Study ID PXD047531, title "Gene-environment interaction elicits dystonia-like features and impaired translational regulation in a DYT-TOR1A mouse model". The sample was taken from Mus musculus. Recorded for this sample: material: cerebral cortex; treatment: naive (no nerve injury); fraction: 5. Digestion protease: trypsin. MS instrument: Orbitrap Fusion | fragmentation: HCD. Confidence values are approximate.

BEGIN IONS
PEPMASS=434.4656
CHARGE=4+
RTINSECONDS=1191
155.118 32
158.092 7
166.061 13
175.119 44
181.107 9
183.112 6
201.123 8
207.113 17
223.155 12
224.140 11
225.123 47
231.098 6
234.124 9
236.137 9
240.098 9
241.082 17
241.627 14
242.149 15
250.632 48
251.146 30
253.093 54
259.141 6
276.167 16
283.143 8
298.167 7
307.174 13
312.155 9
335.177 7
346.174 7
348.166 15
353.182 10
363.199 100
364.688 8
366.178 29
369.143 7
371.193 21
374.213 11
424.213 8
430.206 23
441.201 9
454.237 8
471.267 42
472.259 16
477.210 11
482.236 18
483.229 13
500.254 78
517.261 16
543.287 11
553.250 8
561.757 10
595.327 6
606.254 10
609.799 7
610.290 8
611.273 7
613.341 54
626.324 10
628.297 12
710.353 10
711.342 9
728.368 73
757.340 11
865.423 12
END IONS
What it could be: {"[+26.0157]-SKEEQELHDIHSTR": "90%"}
Modified residues: an acetaldehyde adduct on the N-terminus; Calculated mass: 1733.8333 Da; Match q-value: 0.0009; Source protein: Neuronal membrane glycoprotein M6-a (Gpm6a, P35802); Location: 256-269; Order taken from the database: S1-K2, E4-Q5
Peak labels:
ion	m/z
y1-NH3	158.09
y1	175.12
b2-H2O	224.14
b2-NH3	225.12
y4-H2O^2+	241.63
b2	242.15
y4^2+	250.63
internal HD	253.09
y2-NH3	259.14
y2	276.17
y5-H2O^2+	298.17
y5^2+	307.17
y3-NH3	346.17
b3-H2O	353.18
y3	363.20
y6^2+	364.69
internal LHD	366.18
b3	371.19
y7-H2O^2+	424.21
parent-NH3^4+	430.21
y4-NH3	483.23
y4	500.25
b9^2+	561.76
y5-H2O	595.33
y10-NH3^2+	609.80
y5	613.34
b5	628.30
y6-H2O	710.35
y6-NH3	711.34
y6	728.37
b6	757.34
y7	865.42